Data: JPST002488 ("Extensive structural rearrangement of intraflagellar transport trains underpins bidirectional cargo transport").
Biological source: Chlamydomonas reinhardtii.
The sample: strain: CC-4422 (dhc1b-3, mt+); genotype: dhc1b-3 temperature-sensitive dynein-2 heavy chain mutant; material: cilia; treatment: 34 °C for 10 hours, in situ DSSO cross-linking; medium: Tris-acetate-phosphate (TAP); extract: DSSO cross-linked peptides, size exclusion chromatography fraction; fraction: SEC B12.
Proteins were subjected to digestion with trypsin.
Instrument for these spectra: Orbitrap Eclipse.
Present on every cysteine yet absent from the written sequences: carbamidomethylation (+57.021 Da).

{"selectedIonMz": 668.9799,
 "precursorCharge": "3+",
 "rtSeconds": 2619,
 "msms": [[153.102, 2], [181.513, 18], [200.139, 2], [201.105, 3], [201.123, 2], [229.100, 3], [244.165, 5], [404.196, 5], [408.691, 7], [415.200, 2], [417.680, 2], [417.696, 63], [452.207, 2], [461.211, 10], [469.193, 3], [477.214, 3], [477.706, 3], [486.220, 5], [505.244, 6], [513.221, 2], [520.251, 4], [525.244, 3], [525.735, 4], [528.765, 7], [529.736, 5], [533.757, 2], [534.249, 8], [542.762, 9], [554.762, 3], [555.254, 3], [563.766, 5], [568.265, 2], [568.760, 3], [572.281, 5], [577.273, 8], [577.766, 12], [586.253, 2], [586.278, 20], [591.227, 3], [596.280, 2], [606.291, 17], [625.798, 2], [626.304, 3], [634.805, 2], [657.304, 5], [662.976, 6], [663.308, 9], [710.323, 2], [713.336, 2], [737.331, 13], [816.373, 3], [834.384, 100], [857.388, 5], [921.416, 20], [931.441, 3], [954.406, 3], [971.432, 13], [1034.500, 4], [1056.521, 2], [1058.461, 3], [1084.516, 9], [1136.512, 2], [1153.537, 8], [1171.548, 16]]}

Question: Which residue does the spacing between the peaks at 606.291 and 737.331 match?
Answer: A difference of 131.040 is observed; it matches methionine (M), residue mass 131.040.

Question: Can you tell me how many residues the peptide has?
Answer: It has 18 residues.

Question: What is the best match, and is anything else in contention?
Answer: GSSNLHNFNLSPMTTCPK
Posterior probability: 99%
Could also be: none

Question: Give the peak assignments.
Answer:
- 201.105: int(PM-CO)
- 201.123: int(LS)
- 229.100: int(PM)
- 244.165: y(2)
- 404.196: y(3)
- 408.691: y(7)-H2O²⁺
- 417.696: y(7)²⁺
- 452.207: y(8)-H2O²⁺
- 461.211: y(8)²⁺
- 477.214: b(9)-H2O²⁺
- 477.706: b(9)-NH3²⁺
- 486.220: b(9)²⁺
- 505.244: y(4)
- 513.221: int(HNFN)
- 533.757: b(10)-H2O²⁺
- 534.249: b(10)-NH3²⁺
- 542.762: b(10)²⁺
- 577.273: b(11)-H2O²⁺
- 577.766: b(11)-NH3²⁺
- 586.278: b(11)²⁺
- 591.227: int(PMTTC)
- 596.280: b(6)
- 606.291: y(5)
- 625.798: b(12)-H2O²⁺
- 634.805: b(12)²⁺
- 662.976: precursor-H2O³⁺
- 663.308: precursor-NH3³⁺
- 710.323: b(7)
- 737.331: y(6)
- 816.373: y(7)-H2O
- 834.384: y(7)
- 857.388: b(8)
- 921.416: y(8)
- 954.406: b(9)-NH3
- 971.432: b(9)
- 1034.500: y(9)
- 1056.521: a(10)
- 1084.516: b(10)
- 1153.537: b(11)-H2O
- 1171.548: b(11)

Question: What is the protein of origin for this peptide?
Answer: Dynein regulatory complex subunit 6 (DRC6, A8JHD7), residues 96 to 113.

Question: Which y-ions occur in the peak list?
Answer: y2, y3, y4, y5, y6, y7, y8 and y9.